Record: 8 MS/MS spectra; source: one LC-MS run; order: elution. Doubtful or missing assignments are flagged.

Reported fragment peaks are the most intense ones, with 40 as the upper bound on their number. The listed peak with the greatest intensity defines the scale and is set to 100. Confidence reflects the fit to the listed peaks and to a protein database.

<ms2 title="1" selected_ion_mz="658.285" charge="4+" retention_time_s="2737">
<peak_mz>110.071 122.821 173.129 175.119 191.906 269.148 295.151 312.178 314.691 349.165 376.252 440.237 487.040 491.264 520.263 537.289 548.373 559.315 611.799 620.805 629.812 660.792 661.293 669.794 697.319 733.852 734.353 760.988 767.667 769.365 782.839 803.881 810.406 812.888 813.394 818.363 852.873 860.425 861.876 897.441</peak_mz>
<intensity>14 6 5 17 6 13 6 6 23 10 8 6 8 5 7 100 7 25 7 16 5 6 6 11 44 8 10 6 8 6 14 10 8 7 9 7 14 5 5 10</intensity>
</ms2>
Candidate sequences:
#1 [TMTpro]-AGGS[Phospho]PASYHGS[Phospho]PEASLC[Carbamidomethyl]PQHR (about even)
#2 [TMTpro]-AGGS[Phospho]PAS[Phospho]YHGSPEASLC[Carbamidomethyl]PQHR (less likely)
#3 [TMTpro]-AGGS[Phospho]PASY[Phospho]HGSPEASLC[Carbamidomethyl]PQHR (less likely)
#4 [TMTpro]-AGGSPAS[Phospho]YHGS[Phospho]PEASLC[Carbamidomethyl]PQHR (less likely)
Interpreted peaks for the leading candidate: 175.119 = y1; 312.178 = y2; 440.237 = y3; 537.289 = y4; 269.148 = y4 2+; 697.319 = y5; 349.165 = y5 2+; 810.406 = y6; 897.441 = y7; 376.252 = b1; 295.151 = y2-NH3; 520.263 = y4-NH3; 559.315 = b4-H3PO4; 669.794 = b11-H3PO4 2+; 782.839 = b13-H3PO4 2+; 818.363 = b14-H3PO4 2+; 861.876 = b15-H3PO4 2+; 110.071 = imm. H

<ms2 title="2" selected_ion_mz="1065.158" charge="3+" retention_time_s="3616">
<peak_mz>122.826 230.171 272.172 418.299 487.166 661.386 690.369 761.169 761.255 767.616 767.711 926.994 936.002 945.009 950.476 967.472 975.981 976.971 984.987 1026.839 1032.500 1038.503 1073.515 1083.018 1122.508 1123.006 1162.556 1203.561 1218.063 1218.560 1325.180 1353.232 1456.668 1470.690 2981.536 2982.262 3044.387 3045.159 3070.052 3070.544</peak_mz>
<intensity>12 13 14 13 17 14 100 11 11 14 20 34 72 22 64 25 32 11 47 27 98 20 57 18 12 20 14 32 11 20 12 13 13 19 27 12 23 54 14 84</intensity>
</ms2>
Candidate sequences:
#1 [TMTpro]-LQDSSDPDTGSEEEVSSRLS[Phospho]PPHSPR (about even)
Interpreted peaks: 272.172 = y2; 690.369 = y6; 1122.508 = y20 2+; 418.299 = b1; 661.386 = b3; 950.476 = b6; 1162.556 = b8; 967.472 = y18-H3PO4 2+; 1073.515 = y20-H3PO4 2+; 1218.063 = y23-H3PO4 2+; 1203.561 = b20-H3PO4 2+; 1032.500 = parent-H3PO4 3+; 1123.006 = y20 2+ iso1; 1218.560 = y23-H3PO4 2+ iso1

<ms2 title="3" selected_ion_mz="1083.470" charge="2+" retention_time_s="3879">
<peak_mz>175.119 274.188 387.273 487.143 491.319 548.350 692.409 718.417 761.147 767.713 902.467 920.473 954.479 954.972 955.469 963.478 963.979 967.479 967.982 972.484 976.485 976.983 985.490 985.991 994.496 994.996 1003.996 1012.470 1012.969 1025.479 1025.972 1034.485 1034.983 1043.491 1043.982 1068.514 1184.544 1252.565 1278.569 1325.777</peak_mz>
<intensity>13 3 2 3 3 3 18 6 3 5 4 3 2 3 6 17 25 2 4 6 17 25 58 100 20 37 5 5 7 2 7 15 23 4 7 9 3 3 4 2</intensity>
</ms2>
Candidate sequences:
#1 [TMTpro]-SRTS[Phospho]S[Phospho]DC[Carbamidomethyl]TDAAYIVR (about even)
#2 [TMTpro]-SRTS[Phospho]SDC[Carbamidomethyl]T[Phospho]DAAYIVR (less likely)
#3 [TMTpro]-SRT[Phospho]SS[Phospho]DC[Carbamidomethyl]TDAAYIVR (less likely)
#4 [TMTpro]-S[Phospho]RTSS[Phospho]DC[Carbamidomethyl]TDAAYIVR (less likely)
Interpreted peaks for the leading candidate: 175.119 = y1; 274.188 = y2; 387.273 = y3; 692.409 = y6; 1068.514 = y9; 548.350 = b2; 1252.565 = y11-H3PO4; 718.417 = b4-H3PO4; 1034.485 = parent-H3PO4 2+; 1034.983 = parent-H3PO4 2+ iso1

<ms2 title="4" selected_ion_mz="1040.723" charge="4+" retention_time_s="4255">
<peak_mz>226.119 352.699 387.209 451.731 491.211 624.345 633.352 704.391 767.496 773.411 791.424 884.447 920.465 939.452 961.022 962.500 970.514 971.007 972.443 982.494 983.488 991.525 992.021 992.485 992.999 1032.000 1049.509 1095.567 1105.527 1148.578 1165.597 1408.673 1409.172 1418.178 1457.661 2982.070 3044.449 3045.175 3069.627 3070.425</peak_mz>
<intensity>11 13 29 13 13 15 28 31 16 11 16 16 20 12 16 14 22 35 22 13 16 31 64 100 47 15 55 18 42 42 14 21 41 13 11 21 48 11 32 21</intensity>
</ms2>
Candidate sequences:
#1 [TMTpro]-AGAEASEEVPQTS[Phospho]LSSARPGTPS[Phospho]DHQPQEATQFER (less likely)
#2 [TMTpro]-AGAEASEEVPQTSLS[Phospho]SARPGTPS[Phospho]DHQPQEATQFER (less likely)
#3 [TMTpro]-AGAEASEEVPQTSLSSARPGT[Phospho]PS[Phospho]DHQPQEATQFER (less likely)
#4 [TMTpro]-AGAEASEEVPQTSLSS[Phospho]ARPGTPS[Phospho]DHQPQEATQFER (less likely)
Interpreted peaks for the leading candidate: 226.119 = y3 2+; 1105.527 = y9; 633.352 = b4; 704.391 = b5; 791.424 = b6; 920.465 = b7; 1049.509 = b8; 1148.578 = b9; 1457.661 = y26-H3PO4 2+; 773.411 = b6-H2O

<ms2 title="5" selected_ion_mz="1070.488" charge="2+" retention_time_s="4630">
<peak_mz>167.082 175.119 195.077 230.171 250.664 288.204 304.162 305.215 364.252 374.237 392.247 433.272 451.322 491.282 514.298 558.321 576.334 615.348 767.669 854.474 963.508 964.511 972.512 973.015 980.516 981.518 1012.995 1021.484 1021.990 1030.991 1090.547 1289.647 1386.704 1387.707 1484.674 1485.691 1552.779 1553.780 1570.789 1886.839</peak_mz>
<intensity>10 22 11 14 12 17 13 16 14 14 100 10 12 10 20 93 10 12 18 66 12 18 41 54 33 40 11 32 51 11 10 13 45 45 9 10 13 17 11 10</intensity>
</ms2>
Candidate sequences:
#1 [TMTpro]-SPS[Phospho]PPPDGS[Phospho]PAATPEIR (more likely than not)
#2 [TMTpro]-S[Phospho]PSPPPDGS[Phospho]PAATPEIR (less likely)
Interpreted peaks for the leading candidate: 175.119 = y1; 288.204 = y2; 514.298 = y4; 615.348 = y5; 854.474 = y8; 1484.674 = y14; 392.247 = b1; 980.516 = y10-H3PO4; 1289.647 = y13-H3PO4; 1386.704 = y14-H3PO4; 558.321 = b3-H3PO4; 964.511 = b7-H3PO4; 364.252 = a1; 305.215 = whole tag; 981.518 = y10-H3PO4 iso1; 1387.707 = y14-H3PO4 iso1

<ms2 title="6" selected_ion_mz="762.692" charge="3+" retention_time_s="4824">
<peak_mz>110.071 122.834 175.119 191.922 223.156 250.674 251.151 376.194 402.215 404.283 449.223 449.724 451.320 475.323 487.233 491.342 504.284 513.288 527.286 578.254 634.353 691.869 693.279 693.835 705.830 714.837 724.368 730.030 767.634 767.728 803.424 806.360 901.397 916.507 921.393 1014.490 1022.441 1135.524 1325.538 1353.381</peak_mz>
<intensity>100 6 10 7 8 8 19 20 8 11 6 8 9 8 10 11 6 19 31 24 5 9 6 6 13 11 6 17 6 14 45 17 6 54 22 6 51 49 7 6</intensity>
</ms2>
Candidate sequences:
#1 [TMTpro]-VAS[Phospho]GSDLHLTDIDSDSNR (about even)
#2 [TMTpro]-VASGS[Phospho]DLHLTDIDSDSNR (about even)
Interpreted peaks for the leading candidate: 175.119 = y1; 376.194 = y3; 578.254 = y5; 693.279 = y6; 806.360 = y7; 921.393 = y8; 1022.441 = y9; 1135.524 = y10; 404.283 = b1; 475.323 = b2; 901.397 = b6; 1014.490 = b7; 803.424 = b6-H3PO4; 916.507 = b7-H3PO4; 527.286 = b8-H3PO4 2+; 634.353 = b10-H3PO4 2+; 691.869 = b11-H3PO4 2+; 730.030 = parent-H3PO4 3+; 223.156 = int. LH-CO; 251.151 = int. LH; 110.071 = imm. H

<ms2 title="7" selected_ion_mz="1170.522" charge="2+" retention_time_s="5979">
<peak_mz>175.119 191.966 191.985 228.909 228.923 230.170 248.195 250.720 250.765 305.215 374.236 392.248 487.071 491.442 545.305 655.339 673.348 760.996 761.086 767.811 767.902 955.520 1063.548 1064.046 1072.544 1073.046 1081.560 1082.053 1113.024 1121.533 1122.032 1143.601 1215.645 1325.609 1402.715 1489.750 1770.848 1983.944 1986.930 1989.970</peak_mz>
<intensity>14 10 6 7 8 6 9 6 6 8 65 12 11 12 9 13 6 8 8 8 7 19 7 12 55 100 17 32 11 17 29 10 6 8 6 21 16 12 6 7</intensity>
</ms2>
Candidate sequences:
#1 [TMTpro]-S[Phospho]PS[Phospho]DSSTASTPIAEQIER (about even)
#2 [TMTpro]-S[Phospho]PSDS[Phospho]STASTPIAEQIER (less likely)
Interpreted peaks for the leading candidate: 175.119 = y1; 545.305 = y4; 955.520 = y8; 1143.601 = y10; 1402.715 = y13; 1489.750 = y14; 1770.848 = y17-H3PO4; 1121.533 = parent-H3PO4 2+; 305.215 = whole tag; 1122.032 = parent-H3PO4 2+ iso1

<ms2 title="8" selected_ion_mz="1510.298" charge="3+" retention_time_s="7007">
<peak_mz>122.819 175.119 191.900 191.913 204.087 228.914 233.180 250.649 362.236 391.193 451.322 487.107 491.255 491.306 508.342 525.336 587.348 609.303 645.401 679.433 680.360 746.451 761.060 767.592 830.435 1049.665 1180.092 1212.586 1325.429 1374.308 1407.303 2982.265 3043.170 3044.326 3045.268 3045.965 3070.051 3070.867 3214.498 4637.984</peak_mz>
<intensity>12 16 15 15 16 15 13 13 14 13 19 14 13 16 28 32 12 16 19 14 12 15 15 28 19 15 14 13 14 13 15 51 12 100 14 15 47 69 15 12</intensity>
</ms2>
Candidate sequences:
#1 [TMTpro]-GPQQDS[Phospho]DS[Phospho]DDGEALGGNPM[Oxidation]VAGFQDDVDIEDQTHGK[TMTpro] (about even)
#2 [TMTpro]-GPQQDS[Phospho]DSDDGEALGGNPM[Oxidation]VAGFQDDVDIEDQT[Phospho]HGK[TMTpro] (less likely)
Interpreted peaks for the leading candidate: 451.322 = y1; 508.342 = y2; 645.401 = y3; 746.451 = y4; 362.236 = b1; 587.348 = b3; 830.435 = b5

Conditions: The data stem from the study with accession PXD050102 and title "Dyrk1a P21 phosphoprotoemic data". Taxon: Mus musculus. Recorded for this sample: material: whole brain; time: postnatal day 21; extract: phosphopeptide immunoaffinity enrichment. Proteins were proteolysed with trypsin. Fragmentation was carried out by HCD, with Orbitrap Fusion as the instrument.